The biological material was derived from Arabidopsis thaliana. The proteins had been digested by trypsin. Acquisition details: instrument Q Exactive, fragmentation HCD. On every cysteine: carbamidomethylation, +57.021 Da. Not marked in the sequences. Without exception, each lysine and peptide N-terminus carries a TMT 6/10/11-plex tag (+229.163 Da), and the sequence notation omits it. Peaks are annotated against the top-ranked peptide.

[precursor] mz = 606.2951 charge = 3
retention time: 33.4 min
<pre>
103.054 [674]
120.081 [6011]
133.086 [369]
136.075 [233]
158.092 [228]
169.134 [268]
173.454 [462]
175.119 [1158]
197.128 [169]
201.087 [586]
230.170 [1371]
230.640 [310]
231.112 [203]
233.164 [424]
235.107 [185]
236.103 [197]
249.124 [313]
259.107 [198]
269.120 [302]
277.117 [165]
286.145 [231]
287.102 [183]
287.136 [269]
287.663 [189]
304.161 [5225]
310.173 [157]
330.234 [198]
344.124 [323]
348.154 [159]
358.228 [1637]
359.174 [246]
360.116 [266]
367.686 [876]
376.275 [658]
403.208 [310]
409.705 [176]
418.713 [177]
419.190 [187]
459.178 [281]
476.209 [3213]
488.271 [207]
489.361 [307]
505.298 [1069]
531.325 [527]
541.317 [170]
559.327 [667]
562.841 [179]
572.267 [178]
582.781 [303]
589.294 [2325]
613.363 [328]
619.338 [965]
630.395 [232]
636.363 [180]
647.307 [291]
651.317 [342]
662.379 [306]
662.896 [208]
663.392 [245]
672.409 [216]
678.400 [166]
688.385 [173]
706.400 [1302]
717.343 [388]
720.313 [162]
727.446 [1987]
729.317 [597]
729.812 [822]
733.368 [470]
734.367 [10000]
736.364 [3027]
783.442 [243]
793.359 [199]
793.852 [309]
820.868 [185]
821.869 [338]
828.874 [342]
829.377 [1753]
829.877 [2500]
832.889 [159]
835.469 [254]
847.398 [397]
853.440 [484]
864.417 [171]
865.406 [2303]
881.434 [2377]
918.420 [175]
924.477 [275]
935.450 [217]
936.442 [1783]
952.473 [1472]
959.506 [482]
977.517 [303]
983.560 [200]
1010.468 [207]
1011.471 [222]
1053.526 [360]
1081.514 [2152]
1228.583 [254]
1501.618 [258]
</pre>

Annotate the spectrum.
y1 +R at 175.119; y2 +E at 304.161; y3 +D at 419.190; y4 +G at 476.209; y5 +L at 589.294; y6 +F at 736.364; y7 +E at 865.406; y8 +A at 936.442; b1 +Q at 358.228; b2 +F at 505.298; b3 +N at 619.338; b4 +D at 734.367; b5 +F at 881.434; b6 +A at 952.473; b7 +E at 1081.514; b8 +F at 1228.583; y1-NH3 at 158.092; y2-NH3 at 287.136; y4-NH3 at 459.178; y5-NH3 at 572.267; y5-H2O^2 at 286.145; y7-H2O at 847.398; b2-NH3 at 488.271; b4-NH3 at 717.343; b5-NH3 at 864.417; b6-NH3 at 935.450; a1 at 330.234; a5 at 853.440; a6 at 924.477; a7 at 1053.526; int. AE at 201.087; int. EF-CO at 249.124; int. EF-H2O at 259.107; int. EF at 277.117; int. FAE at 348.154; Imm-F at 120.081; tag ion at 230.170

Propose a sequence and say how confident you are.
- QFNDFAEFLGDER	99%

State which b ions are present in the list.
b1, b2, b3, b4, b5, b6, b7 and b8.

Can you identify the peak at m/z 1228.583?
Peak at m/z 1228.583, assigned b8: the first 8 residues (QFNDFAEF), charge 1+.

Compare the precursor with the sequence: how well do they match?
The error is +0.2 ppm relative to the theoretical m/z of 606.2950.

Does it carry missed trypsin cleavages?
There are none.